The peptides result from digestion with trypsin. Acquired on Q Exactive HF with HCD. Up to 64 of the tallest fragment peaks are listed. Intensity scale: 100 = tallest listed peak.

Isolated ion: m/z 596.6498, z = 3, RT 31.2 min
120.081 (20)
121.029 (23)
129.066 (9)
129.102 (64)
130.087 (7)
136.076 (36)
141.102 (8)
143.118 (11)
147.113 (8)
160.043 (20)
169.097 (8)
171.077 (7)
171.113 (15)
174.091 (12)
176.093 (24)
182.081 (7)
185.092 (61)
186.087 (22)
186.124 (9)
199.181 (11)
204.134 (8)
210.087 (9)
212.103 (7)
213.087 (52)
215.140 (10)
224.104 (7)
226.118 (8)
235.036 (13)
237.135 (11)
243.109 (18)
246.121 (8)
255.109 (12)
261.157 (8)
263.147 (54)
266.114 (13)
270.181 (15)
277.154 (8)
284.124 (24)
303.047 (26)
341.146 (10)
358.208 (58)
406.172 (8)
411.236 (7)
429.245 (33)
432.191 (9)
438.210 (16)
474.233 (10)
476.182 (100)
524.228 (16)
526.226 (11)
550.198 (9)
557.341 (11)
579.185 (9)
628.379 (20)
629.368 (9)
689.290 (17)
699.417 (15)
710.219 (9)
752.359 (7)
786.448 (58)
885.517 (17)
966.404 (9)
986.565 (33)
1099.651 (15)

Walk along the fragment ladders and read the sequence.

Precursor m/z 596.6498 at 3+ works out to 1786.928 Da neutral mass.

y ions read from the C-terminal end; the starting point is water plus a proton (19.018):
y1 147.113: +128.095 = K
y2 204.134: +57.021 = G
y3 261.157: +57.023 = G
y4 358.208: +97.051 = P
y5 429.245: +71.037 = A
y6 557.341: +128.096 = K
y7 628.379: +71.038 = A
y8 699.417: +71.038 = A
y9 786.448: +87.031 = S
y10 885.517: +99.069 = V
y11 986.565: +101.048 = T
y12 1099.651: +113.086 = L/I
The gap from the last y ion to the whole peptide (MH+) is 688.28, which corresponds to an open gap

Starting from a proton (1.007), the b series reads from the N-terminus:
b2 213.087: +212.080 = possibly D + P (order not shown)
b3 284.124: +71.037 = A
b4 341.146: +57.022 = G
b6 526.226: +185.080 = possibly A + N, or G + Q (order not shown)
b7 689.290: +163.064 = Y

Result: {212.080}AG{185.080}YLTVSAAKAPGGK, incomplete where a mass is shown. L = Leu or Ile.

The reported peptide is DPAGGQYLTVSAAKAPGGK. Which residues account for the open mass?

- DP: calculated 212.080, observed 212.080
- GQ: calculated 185.080, observed 185.080
Peptide mass: 1786.921 Da (calculated).

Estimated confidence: 99%
Fragment annotation: 147.113: y1 | 204.134: y2 | 261.157: y3 | 358.208: y4 | 429.245: y5 | 557.341: y6 | 628.379: y7 | 699.417: y8 | 786.448: y9 | 885.517: y10 | 986.565: y11 | 1099.651: y12 | 213.087: b2 | 284.124: b3 | 341.146: b4 | 526.226: b6 | 689.290: b7 | 129.102: y1-H2O | 130.087: y1-NH3 | 186.124: y2-H2O | 266.114: b3-H2O | 185.092: a2 | 129.066: internal AG | 141.102: internal PA-CO | 169.097: internal PA | 186.087: internal GQ | 212.103: internal PGG | 215.140: internal LT | 226.118: internal PAG | 243.109: internal GGQ | 277.154: internal YL | 406.172: internal GGQY | 136.076: imm. Y